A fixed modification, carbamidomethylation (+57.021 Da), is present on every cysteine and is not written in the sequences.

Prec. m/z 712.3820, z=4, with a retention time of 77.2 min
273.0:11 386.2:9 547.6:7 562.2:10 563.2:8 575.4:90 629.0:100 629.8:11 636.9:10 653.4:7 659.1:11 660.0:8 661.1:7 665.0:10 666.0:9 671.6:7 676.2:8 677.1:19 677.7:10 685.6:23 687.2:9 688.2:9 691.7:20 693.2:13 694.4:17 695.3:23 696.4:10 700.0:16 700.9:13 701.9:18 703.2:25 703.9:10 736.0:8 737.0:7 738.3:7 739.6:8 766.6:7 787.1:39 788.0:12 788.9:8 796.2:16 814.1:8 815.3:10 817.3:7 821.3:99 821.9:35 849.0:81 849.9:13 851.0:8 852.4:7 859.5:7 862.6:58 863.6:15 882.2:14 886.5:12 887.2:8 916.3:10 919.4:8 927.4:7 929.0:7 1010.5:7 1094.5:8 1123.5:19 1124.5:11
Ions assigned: 629.0 y12^2+, 821.3 y24^3+, 575.4 y17^3+, 862.6 y17^2+, 787.1 b16-H2O^2+, 685.6 y13^2+, 1123.5 b11, 796.2 b16^2+, 1124.5 b11 isotope, 273.0 b3, 562.2 b6-H2O or b11^2+, 636.9 y19^3+, 386.2 b4, 736.0 y14^2+, 739.6 b15^2+, 814.1 y16^2+, 1010.5 b10, 852.4 y8
Leading candidate: SNALPPPDFALPGVTIPPPLADHVEPGK (firm)
Mods: none
Molecular formula: C132H204N32O38
Monoisotopic mass: 2845.5014 Da
Mass error: -0.9 ppm
Cleavages seen: 10 of 27
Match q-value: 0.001

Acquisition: enzyme=trypsin. Method used for fragmentation: CID. Fragments were measured at unit resolution, so match them within 0.5 m/z.